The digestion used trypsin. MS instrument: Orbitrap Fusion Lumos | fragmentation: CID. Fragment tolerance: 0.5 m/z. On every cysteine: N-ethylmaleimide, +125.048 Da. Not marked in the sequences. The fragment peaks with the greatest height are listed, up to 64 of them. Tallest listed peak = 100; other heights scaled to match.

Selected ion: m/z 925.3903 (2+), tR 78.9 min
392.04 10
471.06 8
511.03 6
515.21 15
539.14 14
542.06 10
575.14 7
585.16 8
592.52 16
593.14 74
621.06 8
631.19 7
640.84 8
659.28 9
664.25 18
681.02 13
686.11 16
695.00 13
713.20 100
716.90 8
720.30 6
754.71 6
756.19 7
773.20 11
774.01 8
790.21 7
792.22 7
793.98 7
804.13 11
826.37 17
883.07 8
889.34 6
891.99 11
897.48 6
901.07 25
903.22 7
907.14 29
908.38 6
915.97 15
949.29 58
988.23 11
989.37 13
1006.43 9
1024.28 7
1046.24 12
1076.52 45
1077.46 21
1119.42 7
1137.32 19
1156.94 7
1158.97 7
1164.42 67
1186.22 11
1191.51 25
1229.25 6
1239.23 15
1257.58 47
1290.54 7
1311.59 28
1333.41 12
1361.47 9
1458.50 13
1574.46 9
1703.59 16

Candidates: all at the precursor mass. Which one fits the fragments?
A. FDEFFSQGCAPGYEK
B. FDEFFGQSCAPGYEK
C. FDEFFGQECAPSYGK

Pick A, FDEFFSQGCAPGYEK. Matched b and y ions per candidate: 18 for A, 14 for B and 8 for C.

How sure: confident
Interpreted peaks: y5 = 593.14, y6 +A = 664.25, y8 +GC = 949.29, y10 +SQ = 1164.42, y11 +F = 1311.59, y12 +F = 1458.50, b3 +FDE = 392.04, b4 +F = 539.14, b5 +F = 686.11, b6 +S = 773.20, b7 +Q = 901.07, b9 +GC = 1186.22, b10 +A = 1257.58, b13 +PGY = 1574.46, b14 +E = 1703.59, y5-H2O = 575.14, b6-NH3 = 756.19, a4 = 511.03